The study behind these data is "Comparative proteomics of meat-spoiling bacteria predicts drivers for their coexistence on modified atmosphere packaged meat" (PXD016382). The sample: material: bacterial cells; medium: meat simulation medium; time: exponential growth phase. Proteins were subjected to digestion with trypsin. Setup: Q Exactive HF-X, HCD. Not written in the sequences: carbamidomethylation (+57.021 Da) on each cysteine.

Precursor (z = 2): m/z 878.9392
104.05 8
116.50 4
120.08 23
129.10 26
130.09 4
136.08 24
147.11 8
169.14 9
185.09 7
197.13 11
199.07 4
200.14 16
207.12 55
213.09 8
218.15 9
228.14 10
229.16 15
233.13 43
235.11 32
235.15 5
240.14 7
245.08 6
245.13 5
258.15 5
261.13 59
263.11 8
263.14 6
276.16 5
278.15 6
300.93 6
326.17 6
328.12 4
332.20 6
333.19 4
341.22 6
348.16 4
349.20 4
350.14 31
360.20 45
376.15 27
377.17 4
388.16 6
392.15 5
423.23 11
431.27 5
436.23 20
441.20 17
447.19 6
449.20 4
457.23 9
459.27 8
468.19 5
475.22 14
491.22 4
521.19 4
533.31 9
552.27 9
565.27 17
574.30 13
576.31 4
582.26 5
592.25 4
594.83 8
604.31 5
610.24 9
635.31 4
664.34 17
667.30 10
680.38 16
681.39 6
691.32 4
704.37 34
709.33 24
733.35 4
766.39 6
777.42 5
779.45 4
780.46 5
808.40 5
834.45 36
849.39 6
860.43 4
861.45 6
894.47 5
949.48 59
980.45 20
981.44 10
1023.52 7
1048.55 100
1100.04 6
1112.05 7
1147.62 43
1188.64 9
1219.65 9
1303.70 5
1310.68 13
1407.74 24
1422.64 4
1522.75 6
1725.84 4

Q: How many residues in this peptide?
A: It contains 16 residues.

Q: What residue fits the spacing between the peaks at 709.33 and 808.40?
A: Delta = 99.07; match: valine (V) (residue mass 99.07).

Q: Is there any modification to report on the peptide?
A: Nope.

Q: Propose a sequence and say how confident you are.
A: SFDPYVVDGLVESMAK
Match probability: 0.99

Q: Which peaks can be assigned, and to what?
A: 104.05 imm M, 120.08 imm F, 129.10 y1-H2O, 130.09 y1-NH3, 136.08 imm Y, 147.11 y1, 185.09 DP-CO internal, 200.14 y2-H2O, 207.12 a2, 213.09 DP internal, 218.15 y2, 233.13 PY-CO internal, 235.11 b2, 235.15 YV-CO internal, 261.13 PY internal, 263.11 FD internal, 263.14 YV internal, 349.20 y3, 350.14 b3, 360.20 PYV internal, 376.15 DPY internal, 436.23 y4, 447.19 b4, 459.27 PYVV internal, 475.22 DPYV internal, 565.27 y5, 574.30 PYVVD internal, 592.25 b5-H2O, 664.34 y6, 691.32 b6-H2O, 704.37 y13++, 709.33 b6, 777.42 y7, 808.40 b7, 834.45 y8, 949.48 y9, 980.45 b9, 1048.55 y10, 1147.62 y11, 1310.68 y12, 1407.74 y13, 1522.75 y14

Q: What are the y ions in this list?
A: y1, y2, y3, y4, y5, y6, y7, y8, y9, y10, y11, y12, y13 and y14.

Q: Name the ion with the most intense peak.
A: The annotation at m/z 1048.55 is y10, which stands for the last 10 residues (VDGLVESMAK), charge 1+.